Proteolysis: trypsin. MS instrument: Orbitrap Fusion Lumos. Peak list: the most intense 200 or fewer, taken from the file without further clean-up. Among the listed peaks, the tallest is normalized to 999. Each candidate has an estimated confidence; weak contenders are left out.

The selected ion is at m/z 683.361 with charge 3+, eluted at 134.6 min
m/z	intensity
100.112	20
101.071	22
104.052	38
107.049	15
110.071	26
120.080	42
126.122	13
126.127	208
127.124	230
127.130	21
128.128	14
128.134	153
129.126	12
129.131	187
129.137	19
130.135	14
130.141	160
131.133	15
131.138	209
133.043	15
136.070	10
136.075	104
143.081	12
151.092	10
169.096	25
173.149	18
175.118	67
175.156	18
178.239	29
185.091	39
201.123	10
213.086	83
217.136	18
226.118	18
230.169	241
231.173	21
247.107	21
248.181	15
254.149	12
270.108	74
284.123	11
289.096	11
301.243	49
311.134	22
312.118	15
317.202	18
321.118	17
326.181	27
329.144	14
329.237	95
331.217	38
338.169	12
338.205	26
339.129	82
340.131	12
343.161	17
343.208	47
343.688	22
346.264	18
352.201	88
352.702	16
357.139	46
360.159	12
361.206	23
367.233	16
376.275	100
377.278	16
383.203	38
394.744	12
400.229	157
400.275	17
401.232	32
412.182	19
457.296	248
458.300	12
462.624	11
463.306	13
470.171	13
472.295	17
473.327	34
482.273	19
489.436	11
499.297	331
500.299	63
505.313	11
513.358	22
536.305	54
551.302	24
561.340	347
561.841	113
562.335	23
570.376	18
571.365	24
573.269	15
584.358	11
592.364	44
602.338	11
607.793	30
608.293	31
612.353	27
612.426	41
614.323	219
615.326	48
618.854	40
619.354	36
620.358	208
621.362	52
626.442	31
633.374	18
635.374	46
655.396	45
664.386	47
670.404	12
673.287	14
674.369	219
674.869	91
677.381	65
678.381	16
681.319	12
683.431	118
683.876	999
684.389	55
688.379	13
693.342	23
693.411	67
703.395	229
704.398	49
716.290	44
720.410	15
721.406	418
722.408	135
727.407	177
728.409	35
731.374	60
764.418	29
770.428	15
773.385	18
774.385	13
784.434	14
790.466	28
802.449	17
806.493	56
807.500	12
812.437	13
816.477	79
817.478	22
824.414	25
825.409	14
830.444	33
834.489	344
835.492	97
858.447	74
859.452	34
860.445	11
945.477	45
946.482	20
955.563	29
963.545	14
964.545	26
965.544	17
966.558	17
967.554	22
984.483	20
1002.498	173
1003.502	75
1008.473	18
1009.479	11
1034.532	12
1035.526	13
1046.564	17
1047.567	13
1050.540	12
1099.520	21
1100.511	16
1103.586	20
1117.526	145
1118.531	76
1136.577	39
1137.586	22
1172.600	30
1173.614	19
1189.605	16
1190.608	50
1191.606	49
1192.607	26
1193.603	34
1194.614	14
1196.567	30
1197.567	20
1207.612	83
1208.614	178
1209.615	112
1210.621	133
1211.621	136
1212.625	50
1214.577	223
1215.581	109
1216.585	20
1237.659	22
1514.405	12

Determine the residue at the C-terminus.
R (arginine).

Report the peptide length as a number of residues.
17 amino acid residues.

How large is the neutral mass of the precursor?
Multiplying (m/z − 1.00728) by 3 gives a neutral mass of 2047.061 Da.

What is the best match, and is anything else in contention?
[TMT6plex]-VQYTLPDGSMLDVGPAR
Estimated probability: 0.99

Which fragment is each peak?
imm. Q at 101.071, imm. M at 104.052, tag reporter at 126.122, tag reporter at 126.127, tag reporter at 127.124, tag reporter at 127.130, tag reporter at 128.128, tag reporter at 128.134, tag reporter at 129.126, tag reporter at 129.131, tag reporter at 129.137, tag reporter at 130.135, tag reporter at 130.141, tag reporter at 131.133, tag reporter at 131.138, imm. Y at 136.075, int(PA) at 169.096, y1 at 175.118, int(PD-CO) at 185.091, int(PD) at 213.086, int(GPA) at 226.118, intact tag at 230.169, intact tag iso1 at 231.173, int(VGP) at 254.149, int(PDG) at 270.108, a1 at 301.243, y3-NH3 at 326.181, b1 at 329.237, y3 at 343.208, int(PDGS) at 357.139, int(MLD) at 360.159, y4-NH3 at 383.203, y4 at 400.229, y4 iso1 at 401.232, b2 at 457.296, b2 iso1 at 458.300, y5-NH3 at 482.273, y5 at 499.297, y5 iso1 at 500.299, a3 at 592.364, y12^2+ at 607.793, y12^2+ iso1 at 608.293, y6 at 614.323, y6 iso1 at 615.326, b3 at 620.358, b3 iso1 at 621.362, a4 at 693.411, b4-H2O at 703.395, b4-H2O iso1 at 704.398, b4 at 721.406, b4 iso1 at 722.408, y7 at 727.407, y7 iso1 at 728.409, a5 at 806.493, a5 iso1 at 807.500, b5-H2O at 816.477, b5-H2O iso1 at 817.478, b5 at 834.489, b5 iso1 at 835.492, y8 at 858.447, y8 iso1 at 859.452, y9 at 945.477, y9 iso1 at 946.482, y10-H2O at 984.483, y10 at 1002.498, y10 iso1 at 1003.502, b7 at 1046.564, b7 iso1 at 1047.567, y11-H2O at 1099.520, b8 at 1103.586, y11 at 1117.526, y11 iso1 at 1118.531, b9-H2O at 1172.600, b9-H2O iso1 at 1173.614, y12-H2O at 1196.567, y12-H2O iso1 at 1197.567, y12 at 1214.577, y12 iso1 at 1215.581, y12 iso2 at 1216.585

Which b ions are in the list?
b1, b2, b3, b4, b5, b7 and b8.

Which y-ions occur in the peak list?
y1, y3, y4, y5, y6, y7, y8, y9, y10, y11 and y12.

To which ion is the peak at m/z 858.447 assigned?
m/z 858.447 is identified as y8, representing the last 8 residues (MLDVGPAR), charge 1+.

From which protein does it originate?
Actin related protein 1B (ACTR1B, A0ABI7XC35), residues 239 to 255.